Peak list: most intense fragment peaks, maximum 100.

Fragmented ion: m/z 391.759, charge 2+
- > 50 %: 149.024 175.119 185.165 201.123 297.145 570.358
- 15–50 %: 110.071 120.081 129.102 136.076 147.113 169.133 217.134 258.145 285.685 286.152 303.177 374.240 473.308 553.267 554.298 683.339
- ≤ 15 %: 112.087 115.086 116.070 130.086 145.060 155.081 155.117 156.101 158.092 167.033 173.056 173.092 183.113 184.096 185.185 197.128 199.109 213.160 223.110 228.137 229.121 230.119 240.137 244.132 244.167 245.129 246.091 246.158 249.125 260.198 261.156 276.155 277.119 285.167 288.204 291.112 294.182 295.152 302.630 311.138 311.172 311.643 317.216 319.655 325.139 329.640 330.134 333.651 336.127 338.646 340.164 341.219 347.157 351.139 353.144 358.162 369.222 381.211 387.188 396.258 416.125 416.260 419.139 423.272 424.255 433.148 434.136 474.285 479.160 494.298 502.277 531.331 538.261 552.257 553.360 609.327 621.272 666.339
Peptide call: VLPVGGIK
Assignment confidence: 99%
Mods: none | Matched intensity: 25% | Bonds covered: 6 of 7 | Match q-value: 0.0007 | Precursor neutral mass: 781.503 Da
Explained peaks:
| m/z | ion |
|---|---|
| 147.113 | y_1 +K |
| 260.198 | y_2 +I |
| 317.216 | y_3 +G |
| 374.240 | y_4 +G |
| 473.308 | y_5 +V |
| 570.358 | y_6 +P |
| 285.685 | y_6 2+ |
| 213.160 | b_2 +VL |
| 129.102 | y_1-H2O |
| 130.086 | y_1-NH3 |
| 185.165 | a_2 |
| 311.172 | internal-PVGG |
| 424.255 | internal-PVGGI |

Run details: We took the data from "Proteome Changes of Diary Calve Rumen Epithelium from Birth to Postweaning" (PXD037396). The biological source of the sample is Bos taurus. Recorded for this sample: strain: Holstein; material: rumen epithelium. Protease: trypsin. Spectra from Q Exactive HF, fragmentation method HCD.